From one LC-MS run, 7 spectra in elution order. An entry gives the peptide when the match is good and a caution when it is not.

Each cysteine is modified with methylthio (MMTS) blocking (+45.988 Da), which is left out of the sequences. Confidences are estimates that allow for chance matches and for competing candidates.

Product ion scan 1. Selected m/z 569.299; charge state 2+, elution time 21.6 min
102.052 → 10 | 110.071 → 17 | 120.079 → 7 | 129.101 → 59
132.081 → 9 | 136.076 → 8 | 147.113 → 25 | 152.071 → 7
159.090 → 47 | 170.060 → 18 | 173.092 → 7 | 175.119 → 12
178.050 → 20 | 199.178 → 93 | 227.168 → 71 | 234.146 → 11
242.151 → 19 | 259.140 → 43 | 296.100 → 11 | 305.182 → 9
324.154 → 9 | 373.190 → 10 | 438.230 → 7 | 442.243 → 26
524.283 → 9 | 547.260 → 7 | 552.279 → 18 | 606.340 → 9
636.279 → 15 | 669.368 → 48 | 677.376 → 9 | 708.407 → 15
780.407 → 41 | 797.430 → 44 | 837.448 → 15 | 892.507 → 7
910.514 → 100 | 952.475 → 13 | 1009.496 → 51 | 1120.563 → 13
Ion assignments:
ion	m/z
y1+ +R	175.119
y4+ +FTT	524.283
y6+ +AL	708.407
y7+ +E	837.448
y8+ +D	952.475
y9+ +G	1009.496
y2-NH3+	259.140
imm F	120.079
Proposed sequence: KGDEALFTTR (almost certain)
Modifications: none
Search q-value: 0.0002
Precursor neutral mass: 1136.583 Da

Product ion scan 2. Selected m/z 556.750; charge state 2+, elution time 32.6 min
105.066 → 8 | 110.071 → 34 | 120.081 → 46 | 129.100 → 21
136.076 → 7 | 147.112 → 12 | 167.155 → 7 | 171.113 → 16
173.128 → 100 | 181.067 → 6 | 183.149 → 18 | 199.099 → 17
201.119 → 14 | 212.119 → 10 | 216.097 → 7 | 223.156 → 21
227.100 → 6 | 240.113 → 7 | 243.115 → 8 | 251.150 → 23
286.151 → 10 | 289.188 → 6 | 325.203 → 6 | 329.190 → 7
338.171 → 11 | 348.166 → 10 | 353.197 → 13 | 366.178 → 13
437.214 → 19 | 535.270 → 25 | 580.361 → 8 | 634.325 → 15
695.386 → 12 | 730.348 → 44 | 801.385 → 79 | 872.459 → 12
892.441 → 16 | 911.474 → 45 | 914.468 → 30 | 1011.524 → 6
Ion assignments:
ion	m/z
y1+ +K	147.112
y3+ +AA	289.188
y6+ +VMD	634.325
y2-NH3+	201.119
imm F	120.081
Proposed sequence: EDSFVMDAAK (highly likely)
Modifications: none
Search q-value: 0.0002
Protein match: Ubiquitin carboxyl-terminal hydrolase (Uchl1, A0AAD8GJD3)
Precursor neutral mass: 1111.485 Da

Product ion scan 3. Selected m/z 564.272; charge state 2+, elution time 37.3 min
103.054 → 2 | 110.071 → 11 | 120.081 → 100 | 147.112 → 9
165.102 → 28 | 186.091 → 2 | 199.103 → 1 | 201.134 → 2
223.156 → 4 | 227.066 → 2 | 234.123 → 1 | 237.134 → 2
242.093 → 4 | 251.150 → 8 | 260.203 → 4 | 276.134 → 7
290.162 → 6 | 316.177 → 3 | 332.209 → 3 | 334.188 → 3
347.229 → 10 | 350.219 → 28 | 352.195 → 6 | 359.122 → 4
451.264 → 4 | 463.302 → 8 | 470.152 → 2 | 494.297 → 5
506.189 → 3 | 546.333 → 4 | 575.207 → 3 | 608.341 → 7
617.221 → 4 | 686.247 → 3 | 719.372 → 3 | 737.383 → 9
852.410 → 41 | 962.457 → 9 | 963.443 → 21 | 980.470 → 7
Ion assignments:
ion	m/z
y1+ +K	147.112
y3+ +SL	347.229
y4+ +F	494.297
y5+ +N	608.341
y6+ +E	737.383
y7+ +D	852.410
y8+ +Q	980.470
b2+ +FQ	276.134
y6-H2O+	719.372
y8-H2O+	962.457
y8-NH3+	963.443
b5-NH3+	617.221
DEN internal	359.122
DENF internal	506.189
imm F	120.081
Proposed sequence: FQDENFSLK (almost certain)
Modifications: none
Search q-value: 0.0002
Protein match: Peptidyl-prolyl cis-trans isomerase (CYPA, A0AAD8FV36)
Precursor neutral mass: 1126.529 Da

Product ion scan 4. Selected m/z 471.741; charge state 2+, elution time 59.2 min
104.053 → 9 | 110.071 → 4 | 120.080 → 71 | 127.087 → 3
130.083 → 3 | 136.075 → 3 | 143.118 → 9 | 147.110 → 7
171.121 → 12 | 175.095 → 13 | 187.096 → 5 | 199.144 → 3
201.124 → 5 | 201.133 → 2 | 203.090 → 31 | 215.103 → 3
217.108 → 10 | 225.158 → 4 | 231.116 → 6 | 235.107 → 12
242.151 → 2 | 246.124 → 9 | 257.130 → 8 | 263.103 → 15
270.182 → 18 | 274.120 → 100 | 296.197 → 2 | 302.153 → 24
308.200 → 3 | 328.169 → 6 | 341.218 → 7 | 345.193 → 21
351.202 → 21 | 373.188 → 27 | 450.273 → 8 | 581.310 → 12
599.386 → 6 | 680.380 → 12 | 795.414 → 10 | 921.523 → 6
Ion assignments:
ion	m/z
y3+ +FGK	351.202
y4+ +V	450.273
y5+ +M	581.310
y6+ +V	680.380
y7+ +D	795.414
b2+ +FD	263.103
a2+	235.107
imm M	104.053
imm F	120.080
Proposed sequence: FDVMVFGK (almost certain)
Modifications: none
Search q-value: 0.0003
Precursor neutral mass: 941.467 Da

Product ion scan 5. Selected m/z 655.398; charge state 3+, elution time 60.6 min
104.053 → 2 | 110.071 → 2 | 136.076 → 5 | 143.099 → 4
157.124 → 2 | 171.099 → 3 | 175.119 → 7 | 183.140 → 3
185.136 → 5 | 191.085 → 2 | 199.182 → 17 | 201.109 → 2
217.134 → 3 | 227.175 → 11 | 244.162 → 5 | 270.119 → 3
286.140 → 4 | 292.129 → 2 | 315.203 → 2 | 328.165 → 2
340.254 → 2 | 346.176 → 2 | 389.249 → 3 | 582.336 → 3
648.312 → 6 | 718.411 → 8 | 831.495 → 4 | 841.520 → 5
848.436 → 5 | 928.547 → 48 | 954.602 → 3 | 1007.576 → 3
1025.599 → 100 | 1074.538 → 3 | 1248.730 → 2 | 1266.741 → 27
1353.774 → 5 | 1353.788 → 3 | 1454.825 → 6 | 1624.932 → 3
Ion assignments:
ion	m/z
y2+ +PK	244.162
y3+ +A	315.203
y8+	841.520
y9+ +I	954.602
y12+ +PNT	1266.741
y13+ +S	1353.774
y14+ +T	1454.825
y16+ +AV	1624.932
b2+ +II	227.175
b3+ +L	340.254
y12-H2O+	1248.730
a2+	199.182
TSP internal	286.140
Proposed sequence: IILAVTSPNTIDAVIKAPK (almost certain)
Modifications: none
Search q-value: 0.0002
Precursor neutral mass: 1963.172 Da

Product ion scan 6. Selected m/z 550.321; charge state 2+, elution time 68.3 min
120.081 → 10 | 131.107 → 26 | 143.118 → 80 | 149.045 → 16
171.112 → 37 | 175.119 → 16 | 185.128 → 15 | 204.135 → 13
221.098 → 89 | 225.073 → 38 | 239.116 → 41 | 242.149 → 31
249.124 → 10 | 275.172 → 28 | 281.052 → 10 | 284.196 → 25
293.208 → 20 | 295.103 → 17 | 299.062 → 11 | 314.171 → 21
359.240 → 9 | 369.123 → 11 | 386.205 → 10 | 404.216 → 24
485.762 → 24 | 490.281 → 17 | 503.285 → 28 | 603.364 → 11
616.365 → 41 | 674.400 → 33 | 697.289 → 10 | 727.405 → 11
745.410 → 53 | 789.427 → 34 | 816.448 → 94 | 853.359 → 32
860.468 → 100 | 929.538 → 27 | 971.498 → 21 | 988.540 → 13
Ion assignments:
ion	m/z
y2+ +GK	204.135
y3+ +A	275.172
y4+ +E	404.216
y5+ +V	503.285
y6+ +L	616.365
y7+ +E	745.410
y8+ +A	816.448
y9+ +L	929.538
b2+ +GL	171.112
b3+ +L	284.196
y4-H2O+	386.205
y7-H2O+	727.405
a2+	143.118
LA internal	185.128
LAE internal	314.171
Proposed sequence: GLLAELVEAGK (almost certain)
Modifications: none
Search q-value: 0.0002
Precursor neutral mass: 1098.627 Da
Another precursor seems to contribute: IQADALMALR/2 at m/z 551.31, with y1+ 175.119, b2+ 242.149, y3+ 359.240, y4+ 490.281, y5+ 603.364, y6+ 674.400, y7+ 789.427, y8+ 860.468

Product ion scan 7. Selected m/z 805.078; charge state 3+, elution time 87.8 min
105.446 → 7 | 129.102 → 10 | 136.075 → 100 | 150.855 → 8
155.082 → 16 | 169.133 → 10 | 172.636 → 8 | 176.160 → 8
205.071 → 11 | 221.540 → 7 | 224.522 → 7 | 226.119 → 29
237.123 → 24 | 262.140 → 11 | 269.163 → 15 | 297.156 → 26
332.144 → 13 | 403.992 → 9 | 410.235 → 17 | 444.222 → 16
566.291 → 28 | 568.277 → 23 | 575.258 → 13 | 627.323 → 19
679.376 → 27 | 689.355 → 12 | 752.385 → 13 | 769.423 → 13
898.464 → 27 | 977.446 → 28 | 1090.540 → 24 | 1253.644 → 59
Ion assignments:
ion	m/z
y5+	566.291
y6+ +L	679.376
y12+	1253.644
y12++	627.323
b7+	769.423
b8+ +E	898.464
y1-H2O+	129.102
b5-NH3+	568.277
b7-NH3+	752.385
PG internal	155.082
PGA internal	226.119
PGAA internal	297.156
PGAAF internal	444.222
imm Y	136.075
Proposed sequence: QTQNILAEYVPGAAFMLGFSQK (about even)
Precursor neutral mass: 2412.212 Da

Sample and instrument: Species of origin: Acipenser baerii. Cleavage enzyme: trypsin. For these measurements the instrument was Orbitrap Exploris 480.